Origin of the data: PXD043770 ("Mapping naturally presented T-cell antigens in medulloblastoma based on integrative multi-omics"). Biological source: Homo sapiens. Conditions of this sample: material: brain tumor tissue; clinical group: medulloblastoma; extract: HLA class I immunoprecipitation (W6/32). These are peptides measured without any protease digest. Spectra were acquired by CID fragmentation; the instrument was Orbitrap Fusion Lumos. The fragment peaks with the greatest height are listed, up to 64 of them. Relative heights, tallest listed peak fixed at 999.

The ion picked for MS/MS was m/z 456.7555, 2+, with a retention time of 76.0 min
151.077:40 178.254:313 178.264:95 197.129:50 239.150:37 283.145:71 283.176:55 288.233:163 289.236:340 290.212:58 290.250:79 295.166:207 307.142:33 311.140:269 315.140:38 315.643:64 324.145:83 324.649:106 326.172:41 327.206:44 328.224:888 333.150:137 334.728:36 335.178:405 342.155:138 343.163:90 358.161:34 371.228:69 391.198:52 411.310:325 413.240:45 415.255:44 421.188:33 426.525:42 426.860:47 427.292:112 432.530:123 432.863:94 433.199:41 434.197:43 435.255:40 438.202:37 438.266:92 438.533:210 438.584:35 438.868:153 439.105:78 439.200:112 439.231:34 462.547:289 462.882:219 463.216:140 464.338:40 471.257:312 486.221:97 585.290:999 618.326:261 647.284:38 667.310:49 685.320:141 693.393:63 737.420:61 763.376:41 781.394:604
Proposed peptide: DEIQVPVL 80%; else VDEAAVPVL 20%
Measured neutral mass: 911.496 Da
Ion assignments for the first candidate:
151.077 40 ?
178.254 313 ?
178.264 95 ?
197.129 50 ?
239.150 37 ?
283.145 71 ?
283.176 55 ?
288.233 163 ?
289.236 340 ?
290.212 58 ?
290.250 79 ?
295.166 207 ?
307.142 33 ?
311.140 269 ?
315.140 38 ?
315.643 64 ?
324.145 83 ?
324.649 106 ?
326.172 41 ?
327.206 44 ?
328.224 888 y(3)
333.150 137 ?
334.728 36 ?
335.178 405 ?
342.155 138 ?
343.163 90 ?
358.161 34 b(3)
371.228 69 ?
391.198 52 ?
411.310 325 ?
413.240 45 ?
415.255 44 ?
421.188 33 ?
426.525 42 ?
426.860 47 ?
427.292 112 y(4)
432.530 123 ?
432.863 94 ?
433.199 41 ?
434.197 43 ?
435.255 40 ?
438.202 37 ?
438.266 92 ?
438.533 210 ?
438.584 35 ?
438.868 153 ?
439.105 78 ?
439.200 112 ?
439.231 34 ?
462.547 289 ?
462.882 219 ?
463.216 140 ?
464.338 40 ?
471.257 312 ?
486.221 97 b(4)
585.290 999 b(5)
618.326 261 ?
647.284 38 ?
667.310 49 ?
685.320 141 ?
693.393 63 ?
737.420 61 ?
763.376 41 ?
781.394 604 ?